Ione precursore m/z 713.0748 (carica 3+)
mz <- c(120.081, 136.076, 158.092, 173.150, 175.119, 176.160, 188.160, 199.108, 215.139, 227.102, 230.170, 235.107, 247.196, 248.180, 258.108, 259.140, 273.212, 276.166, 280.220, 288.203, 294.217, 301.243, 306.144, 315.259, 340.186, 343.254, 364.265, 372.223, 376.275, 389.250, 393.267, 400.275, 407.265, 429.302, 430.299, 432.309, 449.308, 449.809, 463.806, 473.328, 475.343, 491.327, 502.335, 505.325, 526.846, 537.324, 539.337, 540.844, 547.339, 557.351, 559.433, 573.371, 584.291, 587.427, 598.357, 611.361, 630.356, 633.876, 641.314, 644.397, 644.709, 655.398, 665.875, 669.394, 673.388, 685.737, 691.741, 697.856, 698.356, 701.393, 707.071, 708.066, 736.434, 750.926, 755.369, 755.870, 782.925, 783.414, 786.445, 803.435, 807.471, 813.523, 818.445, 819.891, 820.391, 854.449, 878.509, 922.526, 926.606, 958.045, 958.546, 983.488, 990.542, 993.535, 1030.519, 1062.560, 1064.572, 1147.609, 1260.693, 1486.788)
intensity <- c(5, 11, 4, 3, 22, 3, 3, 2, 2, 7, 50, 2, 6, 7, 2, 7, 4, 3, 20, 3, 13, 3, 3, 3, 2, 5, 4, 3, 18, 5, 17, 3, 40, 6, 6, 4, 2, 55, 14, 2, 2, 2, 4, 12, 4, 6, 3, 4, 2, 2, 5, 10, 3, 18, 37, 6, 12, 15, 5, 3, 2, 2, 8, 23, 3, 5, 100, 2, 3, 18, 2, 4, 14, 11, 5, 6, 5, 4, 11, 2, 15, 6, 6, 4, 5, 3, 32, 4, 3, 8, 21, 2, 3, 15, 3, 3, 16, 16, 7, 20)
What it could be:
1. [TMT6plex]-K[TMT6plex]PEIM[Oxidation]ADAAYAILTR (0.99)
Modifications: a TMT 6/10/11-plex tag on the N-terminus, a TMT 6/10/11-plex tag on K1 and oxidation on M5
Precursor error: +0.3 ppm
Bond coverage: 13 of 14
Protein match: Hydroxysteroid dehydrogenase-like protein 2 (Hsdl2, Q9VB10)
Position in protein: 220-234
Precursor neutral mass: 2136.203 Da
Order taken from the database: P2-E3
Identified fragments:
- Imm-Y, 136.076
- y1-NH3+, 158.092
- y1+, 175.119
- tag ion, 230.170
- int ADA, 258.108
- y2-NH3+, 259.140
- y2+, 276.166
- b1++, 294.217
- int AAY, 306.144
- int PEI, 340.186
- y3-NH3+, 372.223
- y3+, 389.250
- b3++, 407.265
- b4++, 463.806
- y4+, 502.335
- b5++, 537.324
- a1+, 559.433
- y5+, 573.371
- b1+, 587.427
- b7++, 630.356
- b8++, 665.875
- precursor-CH4SO+++, 691.741
- b9++, 701.393
- precursor-H2O+++, 707.071
- y6+, 736.434
- b10++, 782.925
- y7+, 807.471
- b3+, 813.523
- b11++, 818.445
- y8+, 878.509
- b13-H2O++, 922.526
- b4+, 926.606
- y9+, 993.535
- y10+, 1064.572
- y11-CH4SO+, 1147.609
- y12-CH4SO+, 1260.693
- y14-CH4SO+, 1486.788

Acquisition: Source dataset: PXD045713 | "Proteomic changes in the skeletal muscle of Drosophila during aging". Sample origin: Drosophila melanogaster. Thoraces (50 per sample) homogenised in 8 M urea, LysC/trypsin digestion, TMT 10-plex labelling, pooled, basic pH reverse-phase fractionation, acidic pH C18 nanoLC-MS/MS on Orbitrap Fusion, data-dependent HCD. Experimental condition: run type: fraction series; strain: w1118; material: thorax (skeletal muscle), male; mixed conditions: age 1 week and 8 weeks; fraction: 7. The enzyme used for digestion was trypsin. The peptide ions were fragmented by HCD; the mass spectrometer was Orbitrap Fusion.